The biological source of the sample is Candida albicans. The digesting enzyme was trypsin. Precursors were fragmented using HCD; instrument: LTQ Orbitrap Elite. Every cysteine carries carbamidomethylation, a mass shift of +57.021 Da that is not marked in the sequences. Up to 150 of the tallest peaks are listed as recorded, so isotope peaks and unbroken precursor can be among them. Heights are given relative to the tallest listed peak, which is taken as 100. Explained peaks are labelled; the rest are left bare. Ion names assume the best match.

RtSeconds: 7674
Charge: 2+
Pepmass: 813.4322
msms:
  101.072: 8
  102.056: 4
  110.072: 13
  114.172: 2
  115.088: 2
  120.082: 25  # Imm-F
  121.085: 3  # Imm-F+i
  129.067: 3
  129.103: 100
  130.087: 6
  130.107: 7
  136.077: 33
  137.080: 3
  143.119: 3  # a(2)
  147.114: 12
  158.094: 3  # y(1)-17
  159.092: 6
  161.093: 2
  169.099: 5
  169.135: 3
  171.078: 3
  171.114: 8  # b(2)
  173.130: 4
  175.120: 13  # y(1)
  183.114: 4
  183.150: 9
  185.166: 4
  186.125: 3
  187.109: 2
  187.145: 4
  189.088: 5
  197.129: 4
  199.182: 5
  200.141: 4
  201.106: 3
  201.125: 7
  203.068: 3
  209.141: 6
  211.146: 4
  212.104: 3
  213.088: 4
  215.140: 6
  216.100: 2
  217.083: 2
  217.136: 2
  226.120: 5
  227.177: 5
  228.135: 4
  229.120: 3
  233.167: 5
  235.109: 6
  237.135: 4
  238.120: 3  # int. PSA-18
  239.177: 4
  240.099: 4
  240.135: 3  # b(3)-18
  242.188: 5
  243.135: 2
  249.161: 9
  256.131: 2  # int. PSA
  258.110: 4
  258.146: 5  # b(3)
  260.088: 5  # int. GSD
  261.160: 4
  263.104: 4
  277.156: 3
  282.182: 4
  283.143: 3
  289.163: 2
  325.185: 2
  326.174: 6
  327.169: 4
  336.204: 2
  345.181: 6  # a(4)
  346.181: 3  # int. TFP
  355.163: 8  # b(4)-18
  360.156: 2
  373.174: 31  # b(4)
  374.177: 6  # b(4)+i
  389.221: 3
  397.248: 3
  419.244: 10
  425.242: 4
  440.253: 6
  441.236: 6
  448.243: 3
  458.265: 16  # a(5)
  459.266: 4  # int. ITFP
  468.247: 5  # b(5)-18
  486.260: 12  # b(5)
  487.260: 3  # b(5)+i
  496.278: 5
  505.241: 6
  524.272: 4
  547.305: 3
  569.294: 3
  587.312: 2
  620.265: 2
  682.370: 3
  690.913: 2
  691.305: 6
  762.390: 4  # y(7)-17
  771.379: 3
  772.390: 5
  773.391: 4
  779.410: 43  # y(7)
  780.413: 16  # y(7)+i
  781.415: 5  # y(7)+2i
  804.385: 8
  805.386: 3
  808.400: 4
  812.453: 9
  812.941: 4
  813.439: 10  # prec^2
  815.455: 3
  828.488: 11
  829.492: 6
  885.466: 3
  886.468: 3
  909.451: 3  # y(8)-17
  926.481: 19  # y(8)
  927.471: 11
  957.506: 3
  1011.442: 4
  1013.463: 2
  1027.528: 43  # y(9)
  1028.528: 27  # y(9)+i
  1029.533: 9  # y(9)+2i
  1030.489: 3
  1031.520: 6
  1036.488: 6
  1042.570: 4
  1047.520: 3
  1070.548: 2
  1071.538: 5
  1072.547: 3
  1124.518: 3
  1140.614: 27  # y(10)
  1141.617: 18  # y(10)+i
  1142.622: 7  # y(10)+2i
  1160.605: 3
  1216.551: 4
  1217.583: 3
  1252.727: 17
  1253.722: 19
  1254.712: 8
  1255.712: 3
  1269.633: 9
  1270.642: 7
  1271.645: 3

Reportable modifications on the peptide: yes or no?
No, there is none to report.

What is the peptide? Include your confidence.
LGSDIITFPSAFTTR
Confidence: secure, 99%
Other candidates: none found